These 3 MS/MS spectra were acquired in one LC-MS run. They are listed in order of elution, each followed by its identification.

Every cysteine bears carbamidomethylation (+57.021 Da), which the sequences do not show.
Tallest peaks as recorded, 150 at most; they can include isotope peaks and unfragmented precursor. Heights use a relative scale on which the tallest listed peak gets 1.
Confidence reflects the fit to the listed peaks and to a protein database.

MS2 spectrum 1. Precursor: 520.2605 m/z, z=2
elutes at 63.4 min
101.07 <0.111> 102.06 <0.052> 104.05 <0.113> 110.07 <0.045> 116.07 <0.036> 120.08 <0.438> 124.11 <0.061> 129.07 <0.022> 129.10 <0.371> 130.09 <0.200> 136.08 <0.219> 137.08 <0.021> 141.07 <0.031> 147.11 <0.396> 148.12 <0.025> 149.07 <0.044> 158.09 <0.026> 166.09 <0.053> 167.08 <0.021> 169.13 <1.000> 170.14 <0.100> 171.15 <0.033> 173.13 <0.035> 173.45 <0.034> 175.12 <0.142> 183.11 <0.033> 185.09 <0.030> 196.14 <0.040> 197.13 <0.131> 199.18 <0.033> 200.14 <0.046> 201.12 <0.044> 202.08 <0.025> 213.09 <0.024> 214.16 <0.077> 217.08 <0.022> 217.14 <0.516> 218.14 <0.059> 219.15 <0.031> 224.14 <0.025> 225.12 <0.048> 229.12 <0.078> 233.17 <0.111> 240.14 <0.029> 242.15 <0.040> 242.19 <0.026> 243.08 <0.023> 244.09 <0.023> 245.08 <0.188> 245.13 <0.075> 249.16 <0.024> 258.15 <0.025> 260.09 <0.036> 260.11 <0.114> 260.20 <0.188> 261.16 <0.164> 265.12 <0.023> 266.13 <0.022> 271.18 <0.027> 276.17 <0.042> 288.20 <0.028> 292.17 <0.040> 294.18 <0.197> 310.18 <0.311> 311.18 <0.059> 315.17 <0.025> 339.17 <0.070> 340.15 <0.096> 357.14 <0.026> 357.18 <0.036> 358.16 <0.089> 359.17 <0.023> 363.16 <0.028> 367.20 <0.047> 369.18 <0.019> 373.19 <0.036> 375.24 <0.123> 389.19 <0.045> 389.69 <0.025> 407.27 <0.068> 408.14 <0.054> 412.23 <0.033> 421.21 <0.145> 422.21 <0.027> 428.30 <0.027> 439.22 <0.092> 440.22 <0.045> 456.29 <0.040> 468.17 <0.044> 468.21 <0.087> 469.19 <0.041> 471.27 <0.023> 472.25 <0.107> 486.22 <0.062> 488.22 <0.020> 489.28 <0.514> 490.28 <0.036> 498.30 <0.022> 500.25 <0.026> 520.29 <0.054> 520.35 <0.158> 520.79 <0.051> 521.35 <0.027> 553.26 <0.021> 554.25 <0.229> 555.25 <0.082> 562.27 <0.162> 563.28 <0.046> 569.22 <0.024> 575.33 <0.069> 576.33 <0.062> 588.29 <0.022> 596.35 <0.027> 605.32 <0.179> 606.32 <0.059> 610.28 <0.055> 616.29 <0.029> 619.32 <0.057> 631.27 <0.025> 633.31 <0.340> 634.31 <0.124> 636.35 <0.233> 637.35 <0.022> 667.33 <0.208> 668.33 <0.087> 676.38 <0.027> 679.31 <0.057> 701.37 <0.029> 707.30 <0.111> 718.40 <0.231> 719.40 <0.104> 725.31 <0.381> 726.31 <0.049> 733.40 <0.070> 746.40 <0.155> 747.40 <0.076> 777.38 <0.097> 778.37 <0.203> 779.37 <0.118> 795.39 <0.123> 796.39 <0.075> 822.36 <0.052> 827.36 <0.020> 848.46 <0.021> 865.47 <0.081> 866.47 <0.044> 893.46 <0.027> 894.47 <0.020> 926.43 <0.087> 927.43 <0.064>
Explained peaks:
* 101.07 = Imm-Q
* 102.06 = Imm-E
* 104.05 = Imm-M
* 129.10 = y1-H2O
* 130.09 = y1-NH3
* 136.08 = Imm-Y
* 137.08 = Imm-Y 13C
* 147.11 = y1
* 148.12 = y1 13C
* 217.14 = a2
* 218.14 = a2 13C
* 245.13 = b2
* 292.17 = y2-H2O
* 310.18 = y2
* 311.18 = y2 13C
* 340.15 = internal IDE-H2O
* 357.18 = internal QID
* 358.16 = internal IDE
* 359.17 = internal IDE 13C
* 373.19 = b3
* 389.19 = y6-H2O^2
* 389.69 = y6-H2O^2 13C
* 408.14 = internal DEY
* 421.21 = y3-H2O
* 422.21 = y3-H2O 13C
* 439.22 = y3
* 440.22 = y3 13C
* 486.22 = internal QIDE
* 488.22 = internal MQID
* 554.25 = y4
* 555.25 = y4 13C
* 667.33 = y5
* 668.33 = y5 13C
* 777.38 = y6-H2O
* 778.37 = y6-NH3
* 779.37 = y6-NH3 13C
* 795.39 = y6
* 796.39 = y6 13C
* 926.43 = y7
* 927.43 = y7 13C
Proposed sequence: LMQIDEYK (0.99)

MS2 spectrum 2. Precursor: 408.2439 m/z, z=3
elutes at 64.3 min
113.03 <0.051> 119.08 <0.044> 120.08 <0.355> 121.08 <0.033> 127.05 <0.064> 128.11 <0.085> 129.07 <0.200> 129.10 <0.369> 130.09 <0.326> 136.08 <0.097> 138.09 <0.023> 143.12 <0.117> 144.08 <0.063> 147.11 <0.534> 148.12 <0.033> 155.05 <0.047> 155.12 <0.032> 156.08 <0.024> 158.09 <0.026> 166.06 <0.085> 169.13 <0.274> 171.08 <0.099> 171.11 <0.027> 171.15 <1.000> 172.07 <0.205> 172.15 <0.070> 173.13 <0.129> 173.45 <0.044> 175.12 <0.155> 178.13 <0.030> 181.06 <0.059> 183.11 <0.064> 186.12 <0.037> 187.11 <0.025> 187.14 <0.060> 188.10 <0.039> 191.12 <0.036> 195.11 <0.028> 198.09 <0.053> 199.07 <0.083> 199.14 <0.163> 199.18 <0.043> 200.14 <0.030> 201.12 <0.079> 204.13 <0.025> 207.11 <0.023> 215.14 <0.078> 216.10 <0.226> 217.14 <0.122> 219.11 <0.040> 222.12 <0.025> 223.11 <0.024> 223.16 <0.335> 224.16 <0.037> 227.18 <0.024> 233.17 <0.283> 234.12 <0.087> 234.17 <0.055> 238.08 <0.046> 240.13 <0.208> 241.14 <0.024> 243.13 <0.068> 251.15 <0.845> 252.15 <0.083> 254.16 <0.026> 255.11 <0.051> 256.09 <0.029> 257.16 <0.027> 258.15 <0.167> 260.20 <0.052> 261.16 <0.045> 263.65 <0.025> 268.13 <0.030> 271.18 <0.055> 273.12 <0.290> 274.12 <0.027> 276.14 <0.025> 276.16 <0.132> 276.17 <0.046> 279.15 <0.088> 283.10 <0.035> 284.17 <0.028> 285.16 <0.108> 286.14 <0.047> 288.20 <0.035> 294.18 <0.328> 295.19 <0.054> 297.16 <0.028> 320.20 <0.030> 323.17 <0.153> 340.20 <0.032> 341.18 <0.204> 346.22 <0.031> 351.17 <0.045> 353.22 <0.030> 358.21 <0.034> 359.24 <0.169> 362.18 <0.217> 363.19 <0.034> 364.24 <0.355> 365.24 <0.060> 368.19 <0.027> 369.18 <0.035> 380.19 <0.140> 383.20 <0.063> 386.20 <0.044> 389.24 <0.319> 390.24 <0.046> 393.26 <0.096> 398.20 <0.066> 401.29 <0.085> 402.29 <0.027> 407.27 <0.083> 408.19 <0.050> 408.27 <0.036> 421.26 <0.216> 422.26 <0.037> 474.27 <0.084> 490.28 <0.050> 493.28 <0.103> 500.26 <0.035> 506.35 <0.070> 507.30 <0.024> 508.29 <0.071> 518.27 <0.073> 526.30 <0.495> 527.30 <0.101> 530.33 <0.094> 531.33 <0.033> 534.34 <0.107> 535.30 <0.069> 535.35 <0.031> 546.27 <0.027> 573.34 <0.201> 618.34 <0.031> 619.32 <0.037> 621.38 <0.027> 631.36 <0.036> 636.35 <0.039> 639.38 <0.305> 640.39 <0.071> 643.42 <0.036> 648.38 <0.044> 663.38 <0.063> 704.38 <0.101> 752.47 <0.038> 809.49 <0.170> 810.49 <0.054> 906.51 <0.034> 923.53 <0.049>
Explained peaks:
* 129.10 = y1-H2O
* 130.09 = y1-NH3
* 147.11 = y1
* 148.12 = y1 13C
* 171.15 = a2
* 172.15 = a2 13C
* 199.14 = b2
* 255.11 = internal TNG-H2O
* 258.15 = y2-H2O
* 263.65 = y4^2
* 273.12 = internal TNG
* 274.12 = internal TNG 13C
* 276.16 = y2
* 285.16 = internal NGI
* 320.20 = y5^2
* 362.18 = internal HLE-H2O
* 363.19 = internal HLE-H2O 13C
* 364.24 = internal IIH
* 365.24 = internal IIH 13C
* 380.19 = internal HLE
* 386.20 = internal TNGI
* 389.24 = y3
* 390.24 = y3 13C
* 421.26 = internal GIIH
* 422.26 = internal GIIH 13C
* 493.28 = internal IHLE
* 508.29 = y4-H2O
* 526.30 = y4
* 527.30 = y4 13C
* 621.38 = y5-H2O
* 639.38 = y5
* 640.39 = y5 13C
* 752.47 = y6
* 809.49 = y7
* 810.49 = y7 13C
* 906.51 = y8-NH3
* 923.53 = y8
Proposed sequence: VVTNGIIHLEK (0.99)

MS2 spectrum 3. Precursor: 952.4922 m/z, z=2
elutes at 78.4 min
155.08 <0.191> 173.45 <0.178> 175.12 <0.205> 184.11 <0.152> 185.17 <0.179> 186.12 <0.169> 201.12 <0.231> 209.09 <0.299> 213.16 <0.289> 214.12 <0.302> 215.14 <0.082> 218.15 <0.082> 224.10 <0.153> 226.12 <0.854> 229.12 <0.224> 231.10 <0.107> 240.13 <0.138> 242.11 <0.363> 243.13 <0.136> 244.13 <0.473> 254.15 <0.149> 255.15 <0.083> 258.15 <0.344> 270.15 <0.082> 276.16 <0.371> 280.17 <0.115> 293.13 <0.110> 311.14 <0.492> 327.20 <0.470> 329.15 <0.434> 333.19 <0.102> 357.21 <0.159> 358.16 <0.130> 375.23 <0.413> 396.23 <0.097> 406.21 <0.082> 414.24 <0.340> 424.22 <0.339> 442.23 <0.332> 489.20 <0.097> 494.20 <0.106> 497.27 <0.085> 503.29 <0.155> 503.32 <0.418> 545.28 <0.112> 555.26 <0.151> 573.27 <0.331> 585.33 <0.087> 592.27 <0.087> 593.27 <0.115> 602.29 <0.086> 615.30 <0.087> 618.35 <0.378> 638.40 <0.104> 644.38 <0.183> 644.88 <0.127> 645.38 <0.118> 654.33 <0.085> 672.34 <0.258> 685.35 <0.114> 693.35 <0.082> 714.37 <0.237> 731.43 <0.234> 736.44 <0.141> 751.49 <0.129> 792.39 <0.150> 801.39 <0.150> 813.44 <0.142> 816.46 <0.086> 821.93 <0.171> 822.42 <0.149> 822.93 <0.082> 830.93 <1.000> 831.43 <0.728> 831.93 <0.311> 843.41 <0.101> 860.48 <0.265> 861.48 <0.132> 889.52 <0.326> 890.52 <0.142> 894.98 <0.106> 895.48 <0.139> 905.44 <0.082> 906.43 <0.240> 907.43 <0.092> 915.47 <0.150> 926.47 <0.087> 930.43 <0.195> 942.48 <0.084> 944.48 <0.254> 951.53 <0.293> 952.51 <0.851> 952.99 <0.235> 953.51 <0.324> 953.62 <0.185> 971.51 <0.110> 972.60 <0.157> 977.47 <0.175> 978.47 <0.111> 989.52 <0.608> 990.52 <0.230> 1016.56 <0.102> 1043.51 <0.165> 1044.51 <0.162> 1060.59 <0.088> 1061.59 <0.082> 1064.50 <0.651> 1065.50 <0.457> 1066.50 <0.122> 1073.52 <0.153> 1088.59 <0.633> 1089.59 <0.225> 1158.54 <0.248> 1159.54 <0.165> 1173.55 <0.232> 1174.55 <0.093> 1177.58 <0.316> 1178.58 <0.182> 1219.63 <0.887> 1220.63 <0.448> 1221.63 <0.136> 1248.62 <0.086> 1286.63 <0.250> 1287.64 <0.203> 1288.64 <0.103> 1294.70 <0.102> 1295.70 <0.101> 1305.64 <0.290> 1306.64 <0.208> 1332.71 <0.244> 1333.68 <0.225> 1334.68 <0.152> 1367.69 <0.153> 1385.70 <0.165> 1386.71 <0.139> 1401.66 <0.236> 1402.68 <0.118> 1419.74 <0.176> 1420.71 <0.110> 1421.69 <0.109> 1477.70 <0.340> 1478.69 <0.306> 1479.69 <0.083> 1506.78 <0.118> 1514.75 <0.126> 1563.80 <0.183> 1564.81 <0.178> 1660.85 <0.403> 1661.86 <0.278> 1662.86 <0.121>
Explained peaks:
* 224.10 = internal PGS-H2O
* 226.12 = b2-H2O
* 242.11 = internal PGS
* 244.13 = b2
* 258.15 = y2-H2O
* 276.16 = y2
* 329.15 = internal PGSS
* 357.21 = y3-H2O
* 358.16 = internal VEE
* 375.23 = y3
* 442.23 = internal PGSSI
* 489.20 = internal MVEE
* 503.32 = y4
* 573.27 = internal PGSSIM
* 618.35 = y5
* 685.35 = b7
* 731.43 = y6
* 821.93 = y15-H2O^2
* 822.42 = y15-H2O^2 13C
* 822.93 = y15-H2O^2 13C2
* 830.93 = y15^2
* 831.43 = y15^2 13C
* 831.93 = y15^2 13C2
* 860.48 = y7
* 861.48 = y7 13C
* 894.98 = y16^2
* 895.48 = y16^2 13C
* 915.47 = b9
* 971.51 = y8-H2O
* 989.52 = y8
* 990.52 = y8 13C
* 1088.59 = y9
* 1089.59 = y9 13C
* 1173.55 = b11
* 1174.55 = b11 13C
* 1219.63 = y10
* 1220.63 = y10 13C
* 1221.63 = y10 13C2
* 1286.63 = b12
* 1287.64 = b12 13C
* 1288.64 = b12 13C2
* 1332.71 = y11
* 1401.66 = b13
* 1402.68 = b13 13C
* 1419.74 = y12
* 1506.78 = y13
* 1563.80 = y14
* 1564.81 = y14 13C
* 1660.85 = y15
* 1661.86 = y15 13C
* 1662.86 = y15 13C2
Proposed sequence: DKPGSSIMVEEIDKVEK (0.99)

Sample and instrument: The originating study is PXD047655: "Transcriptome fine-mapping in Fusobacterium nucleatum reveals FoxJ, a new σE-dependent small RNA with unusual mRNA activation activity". The biological source of the sample is Fusobacterium nucleatum subsp. nucleatum ATCC 23726. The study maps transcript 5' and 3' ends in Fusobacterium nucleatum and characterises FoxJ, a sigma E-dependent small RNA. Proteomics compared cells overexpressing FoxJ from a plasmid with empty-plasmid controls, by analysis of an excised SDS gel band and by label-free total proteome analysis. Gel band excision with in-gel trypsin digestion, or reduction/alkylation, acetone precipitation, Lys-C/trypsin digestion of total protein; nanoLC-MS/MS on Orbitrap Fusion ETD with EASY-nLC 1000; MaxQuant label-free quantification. Recorded for this sample: strain: ATCC 23726; material: cells; genome: NZ_CP028109.1. For digestion, trypsin was used. Spectra were recorded on Orbitrap Fusion using HCD fragmentation.